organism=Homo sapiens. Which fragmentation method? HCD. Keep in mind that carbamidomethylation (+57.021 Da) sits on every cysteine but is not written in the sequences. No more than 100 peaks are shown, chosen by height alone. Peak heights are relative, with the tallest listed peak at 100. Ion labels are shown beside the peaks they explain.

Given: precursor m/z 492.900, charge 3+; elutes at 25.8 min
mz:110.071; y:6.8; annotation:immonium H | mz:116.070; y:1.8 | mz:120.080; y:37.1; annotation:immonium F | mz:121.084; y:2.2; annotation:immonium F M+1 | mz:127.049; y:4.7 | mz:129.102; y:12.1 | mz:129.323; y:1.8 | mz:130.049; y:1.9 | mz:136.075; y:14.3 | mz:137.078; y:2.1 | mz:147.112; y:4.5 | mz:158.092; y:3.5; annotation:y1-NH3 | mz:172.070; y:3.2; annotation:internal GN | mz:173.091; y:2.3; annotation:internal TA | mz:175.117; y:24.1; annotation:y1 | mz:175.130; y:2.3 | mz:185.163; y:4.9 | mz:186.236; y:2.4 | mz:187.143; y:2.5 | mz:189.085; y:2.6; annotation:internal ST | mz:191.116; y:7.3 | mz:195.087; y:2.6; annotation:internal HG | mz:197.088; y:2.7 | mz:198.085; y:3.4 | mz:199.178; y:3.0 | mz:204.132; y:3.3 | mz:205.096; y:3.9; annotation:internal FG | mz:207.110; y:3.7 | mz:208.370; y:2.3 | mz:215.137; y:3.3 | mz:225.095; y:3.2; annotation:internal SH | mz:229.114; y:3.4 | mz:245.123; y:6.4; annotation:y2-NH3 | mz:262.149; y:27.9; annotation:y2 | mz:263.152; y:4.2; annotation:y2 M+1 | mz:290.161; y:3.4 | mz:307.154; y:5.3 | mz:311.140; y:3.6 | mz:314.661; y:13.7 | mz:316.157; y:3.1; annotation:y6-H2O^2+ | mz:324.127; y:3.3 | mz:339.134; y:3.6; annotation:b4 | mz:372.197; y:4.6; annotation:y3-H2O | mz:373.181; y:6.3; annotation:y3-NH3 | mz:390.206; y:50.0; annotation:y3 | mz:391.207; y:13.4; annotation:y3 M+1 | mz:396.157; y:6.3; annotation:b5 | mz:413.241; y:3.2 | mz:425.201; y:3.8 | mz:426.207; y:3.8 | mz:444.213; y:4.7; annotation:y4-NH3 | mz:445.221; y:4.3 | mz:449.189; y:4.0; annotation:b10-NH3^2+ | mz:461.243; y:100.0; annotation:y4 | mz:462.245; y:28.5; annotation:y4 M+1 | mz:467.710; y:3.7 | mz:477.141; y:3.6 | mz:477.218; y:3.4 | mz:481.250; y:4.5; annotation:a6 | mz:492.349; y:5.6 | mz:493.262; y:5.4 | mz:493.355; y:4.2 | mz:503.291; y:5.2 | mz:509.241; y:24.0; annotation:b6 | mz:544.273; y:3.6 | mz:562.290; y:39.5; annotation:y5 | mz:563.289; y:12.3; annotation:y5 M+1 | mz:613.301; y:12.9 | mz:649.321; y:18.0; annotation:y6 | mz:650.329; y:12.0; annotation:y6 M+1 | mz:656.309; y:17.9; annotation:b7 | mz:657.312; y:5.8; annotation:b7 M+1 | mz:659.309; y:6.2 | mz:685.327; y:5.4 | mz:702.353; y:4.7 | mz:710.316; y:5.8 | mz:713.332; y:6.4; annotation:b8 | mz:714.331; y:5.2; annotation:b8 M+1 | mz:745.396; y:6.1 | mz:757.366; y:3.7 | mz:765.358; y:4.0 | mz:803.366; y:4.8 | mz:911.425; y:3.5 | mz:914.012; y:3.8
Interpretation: GGSHGLFGNSTAQSR at M+1
Confidence: 90%
Modified residues: none
Calculated mass: 1474.6913 Da
Share of listed intensity explained: 69%
Species: Homo sapiens